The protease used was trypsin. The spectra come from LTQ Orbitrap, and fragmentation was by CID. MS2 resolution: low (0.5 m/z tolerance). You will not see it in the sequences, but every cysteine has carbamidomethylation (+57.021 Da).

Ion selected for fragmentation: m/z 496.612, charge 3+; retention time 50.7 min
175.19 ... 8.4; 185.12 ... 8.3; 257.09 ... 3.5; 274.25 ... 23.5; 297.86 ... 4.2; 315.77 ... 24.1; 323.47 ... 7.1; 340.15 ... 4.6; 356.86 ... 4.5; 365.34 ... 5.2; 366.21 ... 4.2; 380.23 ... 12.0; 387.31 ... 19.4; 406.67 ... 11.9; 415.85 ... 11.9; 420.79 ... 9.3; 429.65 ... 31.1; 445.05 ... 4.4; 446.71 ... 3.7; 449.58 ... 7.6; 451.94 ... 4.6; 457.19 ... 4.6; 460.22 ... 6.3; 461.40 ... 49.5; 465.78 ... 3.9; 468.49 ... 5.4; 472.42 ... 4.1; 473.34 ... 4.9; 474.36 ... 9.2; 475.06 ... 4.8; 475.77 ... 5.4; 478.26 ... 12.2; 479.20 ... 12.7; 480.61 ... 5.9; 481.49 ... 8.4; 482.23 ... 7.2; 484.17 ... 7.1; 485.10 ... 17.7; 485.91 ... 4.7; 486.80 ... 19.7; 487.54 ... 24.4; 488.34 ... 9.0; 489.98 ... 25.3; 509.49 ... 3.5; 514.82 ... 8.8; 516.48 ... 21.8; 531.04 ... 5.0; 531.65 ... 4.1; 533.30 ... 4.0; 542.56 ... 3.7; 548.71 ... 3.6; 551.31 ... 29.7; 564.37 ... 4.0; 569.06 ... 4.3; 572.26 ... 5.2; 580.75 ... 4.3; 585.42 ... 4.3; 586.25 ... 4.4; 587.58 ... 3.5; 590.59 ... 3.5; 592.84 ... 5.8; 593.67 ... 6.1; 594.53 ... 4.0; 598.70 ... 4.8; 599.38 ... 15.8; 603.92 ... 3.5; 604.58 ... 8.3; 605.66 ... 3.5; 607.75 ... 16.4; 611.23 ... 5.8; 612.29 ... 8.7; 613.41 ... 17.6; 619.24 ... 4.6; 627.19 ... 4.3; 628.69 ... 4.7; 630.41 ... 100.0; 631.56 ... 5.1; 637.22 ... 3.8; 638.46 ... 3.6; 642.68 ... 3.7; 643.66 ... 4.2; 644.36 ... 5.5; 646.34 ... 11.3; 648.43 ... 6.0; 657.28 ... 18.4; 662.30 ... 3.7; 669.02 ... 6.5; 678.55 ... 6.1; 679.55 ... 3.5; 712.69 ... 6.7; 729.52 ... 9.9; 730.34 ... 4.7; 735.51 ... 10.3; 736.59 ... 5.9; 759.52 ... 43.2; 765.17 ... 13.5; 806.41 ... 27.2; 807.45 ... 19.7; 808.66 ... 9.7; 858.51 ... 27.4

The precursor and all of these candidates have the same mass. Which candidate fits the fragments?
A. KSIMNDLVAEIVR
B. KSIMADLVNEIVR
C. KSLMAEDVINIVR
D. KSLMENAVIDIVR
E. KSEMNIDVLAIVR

Answer: B, KSIMADLVNEIVR.

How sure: 0.99
Fragment annotation: 630.41 (y5), 759.52 (b7), 429.65 (b8 2+), 551.31 (b10 2+), 858.51 (b8), 274.25 (y2), 516.48 (y4), 486.80 (b9 2+), 387.31 (y3), 657.28 (b12 2+), 613.41 (y5-NH3), 607.75 (b11 2+), 479.20 (y8 2+), 380.23 (b7 2+), 646.34 (b6), 729.52 (y6), 420.79 (b8-H2O 2+), 514.82 (y9 2+), 175.19 (y1), 460.22 (b4), 631.56 (y5 M+1), 730.34 (y6 M+1)